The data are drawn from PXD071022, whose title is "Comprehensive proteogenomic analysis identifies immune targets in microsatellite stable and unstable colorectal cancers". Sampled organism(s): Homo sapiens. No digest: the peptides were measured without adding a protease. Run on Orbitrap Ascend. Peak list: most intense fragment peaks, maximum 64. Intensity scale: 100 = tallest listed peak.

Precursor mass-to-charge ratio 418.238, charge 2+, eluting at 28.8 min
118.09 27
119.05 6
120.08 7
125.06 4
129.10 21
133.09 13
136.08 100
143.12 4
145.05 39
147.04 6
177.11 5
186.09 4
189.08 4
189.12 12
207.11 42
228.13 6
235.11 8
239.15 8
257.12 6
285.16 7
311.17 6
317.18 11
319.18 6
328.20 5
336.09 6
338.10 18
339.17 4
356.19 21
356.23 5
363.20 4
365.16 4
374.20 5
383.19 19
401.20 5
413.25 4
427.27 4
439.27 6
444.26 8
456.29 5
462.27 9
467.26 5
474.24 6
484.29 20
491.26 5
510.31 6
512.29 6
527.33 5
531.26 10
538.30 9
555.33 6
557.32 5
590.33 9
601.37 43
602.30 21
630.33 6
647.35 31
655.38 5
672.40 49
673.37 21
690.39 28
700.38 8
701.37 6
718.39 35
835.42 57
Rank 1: YAKVQGAV
Estimated confidence: confident
Modified residues: none; Theoretical neutral mass: 834.4600 Da; Intensity explained: 56%; Bond coverage: 7 of 7; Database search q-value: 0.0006; Protein match: MAP kinase-interacting serine/threonine-protein kinase 1 (MKNK1, Q9BUB5); Protein positions: 60-67; Species: Homo sapiens; Order not shown by the fragments: none
Labelled peaks: y1 (118.09); immonium Y (136.08); int. QG (186.09); y2 (189.12); a2 (207.11); y3-18 (228.13); b2 (235.11); int. QGA (257.12); int. VQG (285.16); y4-18 (356.19); int. KVQ (356.23); b3 (363.20); y4 (374.20); int. KVQG (413.25); int. AKVQ (427.27); b4-18 (444.26); b4 (462.27); b5 (590.33); y6 (601.37); b6-17 (630.33); b6 (647.35); y7-17 (655.38); y7 (672.40); a7 (690.39); b7-18 (700.38); b7-17 (701.37); b7 (718.39)